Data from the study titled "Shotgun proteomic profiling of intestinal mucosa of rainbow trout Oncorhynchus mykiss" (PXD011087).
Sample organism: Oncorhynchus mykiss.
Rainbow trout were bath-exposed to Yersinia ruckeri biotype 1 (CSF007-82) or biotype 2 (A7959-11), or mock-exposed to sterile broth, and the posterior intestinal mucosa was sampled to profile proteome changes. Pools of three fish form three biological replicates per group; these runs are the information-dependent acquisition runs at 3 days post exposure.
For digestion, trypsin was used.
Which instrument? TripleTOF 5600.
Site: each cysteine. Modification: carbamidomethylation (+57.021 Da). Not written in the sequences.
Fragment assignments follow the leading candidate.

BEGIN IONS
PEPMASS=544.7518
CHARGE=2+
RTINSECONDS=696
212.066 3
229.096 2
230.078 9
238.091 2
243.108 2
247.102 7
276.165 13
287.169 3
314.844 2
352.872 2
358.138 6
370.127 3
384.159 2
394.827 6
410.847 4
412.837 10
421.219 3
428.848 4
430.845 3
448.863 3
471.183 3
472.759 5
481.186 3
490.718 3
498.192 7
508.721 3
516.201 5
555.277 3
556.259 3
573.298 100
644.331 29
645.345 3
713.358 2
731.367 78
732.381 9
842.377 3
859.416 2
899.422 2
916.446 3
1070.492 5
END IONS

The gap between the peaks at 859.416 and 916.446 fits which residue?
The peaks are 57.030 apart, matching glycine (G) with residue mass 57.021.

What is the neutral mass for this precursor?
1087.489 Da, from (m/z − 1.00728) × 2.

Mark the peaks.
y2 +TR at 276.165, y5 +PAE at 573.298, y6 +A at 644.331, y7 +S at 731.367, y8 +Q at 859.416, y9 +G at 916.446, b3 +DGG at 230.078, b4 +Q at 358.138, b6 +SA at 516.201, y7-H2O at 713.358, y8-H2O²⁺ at 421.219, y9-NH3 at 899.422, b3-H2O at 212.066, b6-H2O at 498.192, int. GGQ at 243.108

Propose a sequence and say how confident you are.
DGGQSAPAETR (99%)

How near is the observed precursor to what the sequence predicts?
Against the calculated m/z of 544.7520, the error is -0.3 ppm.

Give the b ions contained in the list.
b3, b4 and b6.

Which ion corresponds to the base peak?
The peak at m/z 573.298 comes from y5, that is, the last 5 residues (PAETR), charge 1+.

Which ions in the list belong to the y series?
y2, y5, y6, y7, y8 and y9.